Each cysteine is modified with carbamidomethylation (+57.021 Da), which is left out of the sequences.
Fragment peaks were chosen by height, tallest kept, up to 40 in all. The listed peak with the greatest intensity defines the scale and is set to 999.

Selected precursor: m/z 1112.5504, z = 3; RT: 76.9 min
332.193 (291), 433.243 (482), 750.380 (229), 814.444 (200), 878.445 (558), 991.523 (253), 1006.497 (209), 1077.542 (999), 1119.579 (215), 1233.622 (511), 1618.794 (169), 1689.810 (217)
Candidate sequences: {"AGFKPDVQYAPASNTVAEQQNQIQAM(+15.99)VTGGAK": 0.90}
Mods: oxidation on M26 | Precursor error: +1.2 ppm | Intensity explained: 100% | Backbone bonds with an ion: 11 of 31 | Protein match: Sugar ABC transporter substrate-binding protein (xylF, A0A4Y4BA09) | Protein positions: 73-104 | Order not shown by the fragments: A1-Y9, P11-V16, E18-Q20, A25-V27, G29-K32
Ions assigned: 332.19 y4; 433.24 y5; 750.38 y8; 878.45 y9; 991.52 y10; 1119.58 y11; 1233.62 y12; 1618.79 y15; 1689.81 y16; 1006.50 b9; 1077.54 b10; 814.44 y9-CH4SO

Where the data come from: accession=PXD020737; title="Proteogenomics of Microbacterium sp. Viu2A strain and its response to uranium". The sample derives from Microbacterium sp. The sample: strain: Viu2A. Protein digestion was performed with trypsin. Instrument used: Q Exactive HF.